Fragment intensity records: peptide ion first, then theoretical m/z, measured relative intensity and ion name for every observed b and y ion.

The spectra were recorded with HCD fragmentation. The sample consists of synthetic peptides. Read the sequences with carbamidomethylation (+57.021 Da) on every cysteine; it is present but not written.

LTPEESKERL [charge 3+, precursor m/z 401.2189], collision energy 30
#1 (890.458 30) "y7"
#2 (761.415 36) "y6"
#3 (632.373 20) "y5"
#4 (545.341 4) "y4"
#5 (544.783 9) "y9(2+)"
#6 (535.777 3) "b9(2+)"
#7 (494.259 100) "y8(2+)"
#8 (445.733 13) "y7(2+)"
#9 (417.246 10) "y3"
#10 (381.211 3) "y6(2+)"
#11 (316.690 5) "y5(2+)"
#12 (288.203 5) "y2"
#13 (215.139 20) "b2"
#14 (132.102 7) "y1"

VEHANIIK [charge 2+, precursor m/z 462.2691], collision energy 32
#1 (824.462 18) "y7"
#2 (777.425 5) "b7"
#3 (695.420 49) "y6"
#4 (664.341 62) "b6"
#5 (558.361 41) "y5"
#6 (551.257 53) "b5"
#7 (487.324 16) "y4"
#8 (437.214 14) "b4"
#9 (412.735 18) "y7(2+)"
#10 (373.281 3) "y3"
#11 (366.177 22) "b3"
#12 (348.214 100) "y6(2+)"
#13 (260.197 21) "y2"
#14 (229.118 16) "b2"
#15 (147.113 56) "y1"

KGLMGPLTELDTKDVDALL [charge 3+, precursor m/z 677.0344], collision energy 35
#1 (1499.777 3) "b14"
#2 (1256.656 24) "b12"
#3 (1155.608 30) "b11"
#4 (1040.581 24) "b10"
#5 (989.515 4) "y9"
#6 (949.501 5) "b18(2+)"
#7 (927.497 40) "b9"
#8 (892.959 26) "b17(2+)"
#9 (857.440 73) "b16(2+)"
#10 (800.427 26) "y15(2+)"
#11 (799.927 39) "b15(2+)"
#12 (798.454 25) "b8"
#13 (750.392 84) "b14(2+)"
#14 (697.407 39) "b7"
#15 (692.879 4) "b13(2+)"
#16 (628.831 3) "b12(2+)"
#17 (584.323 4) "b6"
#18 (487.270 26) "b5"
#19 (431.250 3) "y4"
#20 (430.248 28) "b4"
#21 (399.731 2) "b8(2+)"
#22 (299.208 11) "b3"
#23 (292.665 3) "b6(2+)"
#24 (245.186 34) "y2"
#25 (186.124 2) "b2"
#26 (132.102 100) "y1"

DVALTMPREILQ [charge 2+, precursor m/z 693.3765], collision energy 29
#1 (1239.677 20) "b11"
#2 (1171.650 20) "y10"
#3 (1126.593 16) "b10"
#4 (1100.613 25) "y9"
#5 (1013.508 4) "b9"
#6 (987.529 100) "y8"
#7 (886.482 44) "y7"
#8 (755.441 99) "y6"
#9 (728.365 2) "b7"
#10 (658.388 2) "y5"
#11 (631.312 3) "b6"
#12 (550.810 2) "y9(2+)"
#13 (494.268 2) "y8(2+)"
#14 (443.744 2) "y7(2+)"
#15 (399.224 17) "b4"
#16 (378.224 1) "y6(2+)"
#17 (286.140 96) "b3"
#18 (260.160 22) "y2"
#19 (215.103 49) "b2"
#20 (147.076 46) "y1"